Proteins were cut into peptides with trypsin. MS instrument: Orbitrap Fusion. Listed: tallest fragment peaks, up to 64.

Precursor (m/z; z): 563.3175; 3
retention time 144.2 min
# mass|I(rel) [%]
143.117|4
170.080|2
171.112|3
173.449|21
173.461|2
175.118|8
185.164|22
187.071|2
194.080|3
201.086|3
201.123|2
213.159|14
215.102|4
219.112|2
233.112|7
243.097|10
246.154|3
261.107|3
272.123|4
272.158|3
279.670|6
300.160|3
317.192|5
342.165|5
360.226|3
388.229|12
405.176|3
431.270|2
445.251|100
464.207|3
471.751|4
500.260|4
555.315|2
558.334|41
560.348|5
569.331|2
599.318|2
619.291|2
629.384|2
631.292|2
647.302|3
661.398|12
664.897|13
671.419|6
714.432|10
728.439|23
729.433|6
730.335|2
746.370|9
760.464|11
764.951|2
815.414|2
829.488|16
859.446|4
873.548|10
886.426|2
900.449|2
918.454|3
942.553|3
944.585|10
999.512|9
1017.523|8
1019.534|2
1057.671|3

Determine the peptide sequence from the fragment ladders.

A precursor at m/z 563.3175 with charge 3+ means a neutral mass of 1686.931 Da.

Series: y; read from: C-terminus; start: water plus a proton (19.018):
y1 175.118: +156.100 = R
y2 246.154: +71.036 = A
y3 317.192: +71.038 = A
y4 388.229: +71.037 = A
y5 445.251: +57.022 = G
y6 558.334: +113.083 = L/I
y7 671.419: +113.085 = L/I
y8 728.439: +57.020 = G
y9 829.488: +101.049 = T
The last y ion falls 858.45 short of MH+, which corresponds to a gap that this step does not resolve

In the b series, reading runs from the N-terminus and begins at a proton (1.007):
b2 213.159: +212.152 = maybe L/I + V; order not shown
b3 360.226: +147.067 = F
b ion 746.370: +386.144 = a gap that this step does not resolve
b ion 859.446: +113.076 = L/I
b ion 1017.523: +158.077 = maybe A + S, or G + T; order not shown

Sequence with mass gaps: [gap 212.152]F[gap 386.144]LTGLLGAAAR. Leu and Ile weigh the same, so both are written L.

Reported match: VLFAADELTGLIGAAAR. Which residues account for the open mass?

212.152 = VL (calculated 212.152)
386.144 = AADE (calculated 386.144)
Whole peptide: calculated 1686.930 Da, measured 1686.931.

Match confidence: 99%
Peak assignments: 143.117 [int GL-CO]; 171.112 [int GL]; 175.118 [y1+]; 185.164 [a2+]; 187.071 [int AD]; 213.159 [b2+]; 219.112 [int FA]; 246.154 [y2+]; 272.158 [int LTG]; 279.670 [y6++]; 317.192 [y3+]; 360.226 [b3+]; 388.229 [y4+]; 405.176 [int FAAD]; 445.251 [y5+]; 558.334 [y6+]; 599.318 [b6-H2O+]; 671.419 [y7+]; 728.439 [y8+]; 746.370 [b7+]; 829.488 [y9+]; 859.446 [b8+]; 999.512 [b10-H2O+]; 1017.523 [b10+]